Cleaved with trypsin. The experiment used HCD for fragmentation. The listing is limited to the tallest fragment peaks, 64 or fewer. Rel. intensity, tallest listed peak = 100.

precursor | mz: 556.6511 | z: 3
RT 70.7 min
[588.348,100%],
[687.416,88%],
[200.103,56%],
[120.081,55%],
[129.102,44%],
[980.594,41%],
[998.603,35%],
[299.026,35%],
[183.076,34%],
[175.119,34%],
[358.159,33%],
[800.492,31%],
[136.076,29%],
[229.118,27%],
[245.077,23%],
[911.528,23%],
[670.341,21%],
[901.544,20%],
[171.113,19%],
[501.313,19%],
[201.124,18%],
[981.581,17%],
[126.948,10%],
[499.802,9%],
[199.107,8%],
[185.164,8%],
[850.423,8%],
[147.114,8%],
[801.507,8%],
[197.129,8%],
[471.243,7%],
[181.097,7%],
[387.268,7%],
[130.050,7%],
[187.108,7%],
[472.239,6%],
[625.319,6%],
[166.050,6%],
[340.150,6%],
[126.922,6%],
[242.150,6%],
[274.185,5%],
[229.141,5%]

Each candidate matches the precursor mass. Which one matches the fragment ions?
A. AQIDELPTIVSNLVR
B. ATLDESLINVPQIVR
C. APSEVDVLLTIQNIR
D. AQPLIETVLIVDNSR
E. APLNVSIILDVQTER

A, i.e. AQIDELPTIVSNLVR. For the b and y ions, the match counts are 12 for A, 3 for B, 1 for C, 2 for D and 1 for E.

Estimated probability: 0.99
Fragment annotation: 175.119 y1; 274.185 y2; 387.268 y3; 501.313 y4; 588.348 y5; 687.416 y6; 800.492 y7; 901.544 y8; 998.603 y9; 499.802 y9²⁺; 200.103 b2; 670.341 b6; 980.594 y9-H2O; 981.581 y9-NH3; 183.076 b2-NH3; 850.423 b8-H2O; 171.113 int. PT-CO; 181.097 int. PT-H2O; 187.108 int. VS; 199.107 int. PT; 201.124 int. ID-CO; 229.118 int. ID; 242.150 int. QI; 245.077 int. DE; 340.150 int. IDE-H2O; 358.159 int. IDE; 471.243 int. IDEL